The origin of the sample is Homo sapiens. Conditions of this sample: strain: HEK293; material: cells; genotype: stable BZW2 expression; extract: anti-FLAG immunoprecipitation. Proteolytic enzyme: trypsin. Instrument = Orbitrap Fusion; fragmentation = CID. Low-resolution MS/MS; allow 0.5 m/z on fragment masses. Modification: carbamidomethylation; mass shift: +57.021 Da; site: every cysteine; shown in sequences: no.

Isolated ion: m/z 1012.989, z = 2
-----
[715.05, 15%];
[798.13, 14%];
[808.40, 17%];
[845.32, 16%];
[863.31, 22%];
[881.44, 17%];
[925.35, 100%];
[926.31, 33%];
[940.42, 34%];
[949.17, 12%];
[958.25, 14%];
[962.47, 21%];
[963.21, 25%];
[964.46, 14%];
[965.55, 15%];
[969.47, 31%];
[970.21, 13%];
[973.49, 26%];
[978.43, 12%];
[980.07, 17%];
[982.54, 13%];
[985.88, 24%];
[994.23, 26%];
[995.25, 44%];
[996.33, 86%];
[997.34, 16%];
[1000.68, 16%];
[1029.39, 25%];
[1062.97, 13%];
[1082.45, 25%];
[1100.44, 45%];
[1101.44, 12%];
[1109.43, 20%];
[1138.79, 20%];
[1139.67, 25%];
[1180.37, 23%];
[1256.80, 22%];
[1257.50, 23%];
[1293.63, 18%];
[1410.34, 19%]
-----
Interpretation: GSGDVCGVLALAPGTNAGDGAR[+10.0083]
How sure: 60%
Other possibilities: n/a
Neutral mass: 2023.963 Da
Peak annotations: y10 at 925.35; y11 at 996.33; b12 at 1100.44; y10 13C at 926.31; b12-H2O at 1082.45; b11 at 1029.39; y13 at 1180.37; y12 at 1109.43; y14 at 1293.63; b9 at 845.32; y11 13C at 997.34; b12 13C at 1101.44